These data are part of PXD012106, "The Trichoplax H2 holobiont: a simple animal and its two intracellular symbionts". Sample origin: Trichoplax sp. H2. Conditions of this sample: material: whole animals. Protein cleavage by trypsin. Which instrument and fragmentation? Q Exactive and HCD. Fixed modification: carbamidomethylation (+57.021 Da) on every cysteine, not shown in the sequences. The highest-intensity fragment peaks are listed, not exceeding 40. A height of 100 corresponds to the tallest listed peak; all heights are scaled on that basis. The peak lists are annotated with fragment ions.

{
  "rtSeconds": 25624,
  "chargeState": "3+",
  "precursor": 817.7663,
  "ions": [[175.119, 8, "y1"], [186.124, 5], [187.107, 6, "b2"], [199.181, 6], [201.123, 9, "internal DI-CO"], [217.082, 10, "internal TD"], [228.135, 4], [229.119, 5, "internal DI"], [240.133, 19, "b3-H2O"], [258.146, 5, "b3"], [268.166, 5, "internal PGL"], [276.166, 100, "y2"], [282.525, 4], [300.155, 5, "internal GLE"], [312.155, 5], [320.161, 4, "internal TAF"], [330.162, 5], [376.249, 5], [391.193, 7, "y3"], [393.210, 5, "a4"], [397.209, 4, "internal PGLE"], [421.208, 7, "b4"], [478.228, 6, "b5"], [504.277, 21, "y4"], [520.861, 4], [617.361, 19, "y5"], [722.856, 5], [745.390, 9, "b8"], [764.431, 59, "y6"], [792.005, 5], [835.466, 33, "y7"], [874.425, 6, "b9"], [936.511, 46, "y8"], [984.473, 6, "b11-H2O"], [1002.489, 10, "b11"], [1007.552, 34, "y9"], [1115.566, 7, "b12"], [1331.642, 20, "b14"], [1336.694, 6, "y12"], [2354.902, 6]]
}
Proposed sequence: VSAYGPGLEGAITDIATAFIIDTR (99%)
Formula: C110H175N27O36
Calculated monoisotopic mass: 2450.2693 Da
Matched intensity: 90%
Protein: Calponin-homology (CH) domain-containing protein (TRIADDRAFT_62084, B3SCS9)
Position in protein: 2556-2579